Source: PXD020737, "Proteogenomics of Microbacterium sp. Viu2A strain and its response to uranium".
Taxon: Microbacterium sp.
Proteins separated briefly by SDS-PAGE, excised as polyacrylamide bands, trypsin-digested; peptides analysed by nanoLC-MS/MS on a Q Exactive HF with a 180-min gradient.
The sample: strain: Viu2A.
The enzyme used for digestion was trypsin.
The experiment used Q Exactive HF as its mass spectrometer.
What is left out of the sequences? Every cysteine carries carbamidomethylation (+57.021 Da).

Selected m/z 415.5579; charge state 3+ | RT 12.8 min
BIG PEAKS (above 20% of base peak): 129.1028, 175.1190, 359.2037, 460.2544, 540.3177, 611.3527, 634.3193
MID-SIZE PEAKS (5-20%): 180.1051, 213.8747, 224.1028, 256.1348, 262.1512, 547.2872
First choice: KPGSIGASSTPSR
ID confidence: 99%
Formula: C51H89N17O19 | Explained intensity: 81% | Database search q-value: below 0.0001 | Observed mass: 1243.652 Da | Residues whose order the peaks leave open: K1-G6
Ions assigned: 175.12 y1, 180.11 y3++, 262.15 y2, 359.20 y3, 460.25 y4, 540.32 b6, 547.29 y5, 611.35 b7, 634.32 y6